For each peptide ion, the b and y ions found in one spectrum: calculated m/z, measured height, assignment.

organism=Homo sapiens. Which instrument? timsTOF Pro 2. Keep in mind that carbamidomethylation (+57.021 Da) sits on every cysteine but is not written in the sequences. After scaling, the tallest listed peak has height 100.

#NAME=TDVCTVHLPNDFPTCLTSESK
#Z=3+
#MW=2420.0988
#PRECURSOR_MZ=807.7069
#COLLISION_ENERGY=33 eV
- 217.082 18 b(2)
- 234.145 45 y(2)
- 316.150 27 b(3)
- 407.182 45 b(7)++
- 450.219 39 y(4)
- 476.181 27 b(4)
- 511.745 90 y(9)++
- 512.250 100 b(9)++
- 551.267 23 y(5)
- 569.271 80 b(10)++
- 585.279 42 y(10)++
- 626.785 48 b(11)++
- 676.297 24 b(6)
- 700.319 57 b(12)++
- 748.340 54 y(13)++
- 804.882 47 y(14)++
- 824.382 26 y(7)
- 873.412 12 y(15)++
- 925.430 37 y(8)
- 926.440 73 b(8)
- 1022.482 66 y(9)
- 1023.493 73 b(9)
- 1053.485 34 y(18)++
- 1103.019 36 y(19)++
- 1137.536 10 b(10)
- 1169.551 31 y(10)
- 1252.563 25 b(11)
- 1284.578 21 y(11)
- 1399.631 27 b(12)
END

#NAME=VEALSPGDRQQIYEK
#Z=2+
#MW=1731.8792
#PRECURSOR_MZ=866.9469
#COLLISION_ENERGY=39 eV
- 276.155 100 y(2)
- 413.239 87 b(4)
- 439.219 56 y(3)
- 500.271 45 b(5)
- 552.303 31 y(4)
- 964.521 87 y(7)
- 1233.622 53 y(10)
- 1294.675 24 b(12)
- 1320.654 21 y(11)
END

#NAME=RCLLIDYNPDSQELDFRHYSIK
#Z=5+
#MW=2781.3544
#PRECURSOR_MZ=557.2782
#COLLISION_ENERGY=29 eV
- 317.139 57 b(2)
- 402.230 65 y(6)++
- 430.223 63 b(3)
- 475.764 64 y(7)++
- 510.292 63 y(4)
- 524.766 68 b(8)++
- 533.277 93 y(8)++
- 543.307 21 b(4)
- 573.292 84 b(9)++
- 589.819 5 y(9)++
- 630.806 66 b(10)++
- 647.351 69 y(5)
- 654.341 60 y(10)++
- 656.391 79 b(5)
- 718.370 6 y(11)++
- 738.351 38 b(12)++
- 761.886 69 y(12)++
- 771.418 100 b(6)
- 803.452 46 y(6)
- 819.400 39 y(13)++
- 859.414 43 b(14)++
- 867.926 98 y(14)++
- 916.928 67 b(15)++
- 924.947 45 y(15)++
- 934.482 47 b(7)
- 1006.479 41 y(16)++
- 1048.524 34 b(8)
- 1307.674 24 y(10)
END

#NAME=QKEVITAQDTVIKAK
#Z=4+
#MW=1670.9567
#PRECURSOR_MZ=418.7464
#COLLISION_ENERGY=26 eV
- 346.245 39 y(3)
- 386.203 100 b(3)
- 451.769 71 y(8)++
- 459.329 45 y(4)
- 485.272 47 b(4)
- 537.811 85 y(10)++
- 557.791 78 b(10)++
- 558.397 64 y(5)
- 659.445 15 y(6)
- 774.472 26 y(7)
- 902.531 26 y(8)
- 973.568 26 y(9)
END

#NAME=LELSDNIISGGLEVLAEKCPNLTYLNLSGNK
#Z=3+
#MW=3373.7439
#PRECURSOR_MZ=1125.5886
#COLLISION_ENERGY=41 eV
- 356.218 50 b(3)
- 443.250 55 b(4)
- 672.320 39 b(6)
- 785.404 65 b(7)
- 898.488 44 b(8)
- 1127.075 100 b(21)++
- 1195.623 28 y(22)++
- 1239.139 57 y(23)++
- 1295.681 20 y(24)++
- 1466.758 15 y(27)++
- 1510.274 14 y(28)++
END

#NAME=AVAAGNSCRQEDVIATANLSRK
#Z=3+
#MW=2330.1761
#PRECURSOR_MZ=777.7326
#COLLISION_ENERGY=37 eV
- 313.187 81 b(4)
- 430.751 78 y(8)++
- 572.762 52 b(11)++
- 617.373 86 y(5)
- 630.275 50 b(12)++
- 679.810 100 b(13)++
- 688.410 68 y(6)
- 736.352 79 b(14)++
- 789.458 54 y(7)
- 860.495 32 y(8)
- 971.476 37 b(19)++
- 973.579 48 y(9)
- 1010.005 61 y(18)++
- 1015.474 66 b(10)
- 1045.524 60 y(19)++
- 1081.043 59 y(20)++
- 1358.612 50 b(13)
- 1471.696 45 b(14)
END

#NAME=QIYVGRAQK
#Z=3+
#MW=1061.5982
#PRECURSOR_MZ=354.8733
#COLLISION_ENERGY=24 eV
- 275.171 30 y(2)
- 329.703 73 y(6)++
- 346.208 49 y(3)
- 411.235 64 y(7)++
- 458.754 50 b(8)++
- 502.310 25 y(4)
- 559.331 100 y(5)
- 561.303 34 b(5)
- 658.399 41 y(6)
- 788.441 29 b(7)
- 821.463 12 y(7)
END

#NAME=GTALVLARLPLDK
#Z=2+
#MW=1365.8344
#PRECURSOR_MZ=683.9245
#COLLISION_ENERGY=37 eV
- 262.140 25 y(2)
- 343.198 39 b(4)
- 442.266 38 b(5)
- 472.277 33 y(4)
- 555.350 18 b(6)
- 585.361 17 y(5)
- 741.462 3 y(6)
- 782.488 67 b(8)
- 812.499 38 y(7)
- 895.572 19 b(9)
- 925.583 100 y(8)
- 992.625 24 b(10)
- 1024.651 51 y(9)
- 1105.709 25 b(11)
- 1137.735 15 y(10)
- 1208.772 24 y(11)
- 1220.736 22 b(12)
END

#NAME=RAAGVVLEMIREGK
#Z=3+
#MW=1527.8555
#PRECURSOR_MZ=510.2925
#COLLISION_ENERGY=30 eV
- 356.204 100 b(4)
- 455.272 50 b(5)
- 488.268 37 y(8)++
- 554.341 65 b(6)
- 602.362 32 y(5)
- 663.372 77 b(12)++
- 667.425 40 b(7)
- 733.403 25 y(6)
- 796.468 32 b(8)
- 862.445 49 y(7)
- 975.529 24 y(8)
- 1074.598 33 y(9)
END

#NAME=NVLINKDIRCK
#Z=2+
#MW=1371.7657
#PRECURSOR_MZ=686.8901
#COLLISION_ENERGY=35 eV
- 327.203 86 b(3)
- 440.287 95 b(4)
- 554.330 79 b(5)
- 576.329 28 y(4)
- 691.356 21 y(5)
- 797.452 100 b(7)
- 933.493 89 y(7)
- 1046.578 70 y(8)
- 1159.662 51 y(9)
- 1226.667 88 b(10)
END

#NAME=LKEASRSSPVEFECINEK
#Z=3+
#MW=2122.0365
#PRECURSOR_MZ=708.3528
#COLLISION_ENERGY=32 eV
- 242.186 97 b(2)
- 371.229 46 b(3)
- 390.198 78 y(3)
- 430.235 52 b(8)++
- 442.266 60 b(4)
- 478.762 20 b(9)++
- 503.282 70 y(4)
- 528.296 44 b(10)++
- 592.817 70 b(11)++
- 663.313 49 y(5)
- 666.351 100 b(12)++
- 676.314 15 y(11)++
- 685.399 54 b(6)
- 730.873 59 b(13)++
- 792.356 46 y(6)
- 810.888 55 b(14)++
- 841.396 51 y(14)++
- 859.463 38 b(8)
- 867.430 57 b(15)++
- 876.915 45 y(15)++
- 924.451 66 b(16)++
- 939.424 37 y(7)
- 941.436 81 y(16)++
- 988.973 32 b(17)++
- 1005.483 68 y(17)++
- 1055.584 37 b(10)
- 1068.467 76 y(8)
- 1264.588 50 y(10)
- 1460.738 54 b(13)
END

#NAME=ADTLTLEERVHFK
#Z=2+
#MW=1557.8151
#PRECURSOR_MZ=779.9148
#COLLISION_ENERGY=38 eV
- 401.203 21 b(4)
- 431.240 40 y(3)
- 502.251 59 b(5)
- 615.335 100 b(6)
- 686.410 22 y(5)
- 744.377 58 b(7)
- 815.452 65 y(6)
- 944.495 48 y(7)
- 1057.579 26 y(8)
- 1128.589 42 b(10)
- 1158.627 35 y(9)
- 1265.648 76 b(11)
- 1412.717 29 b(12)
END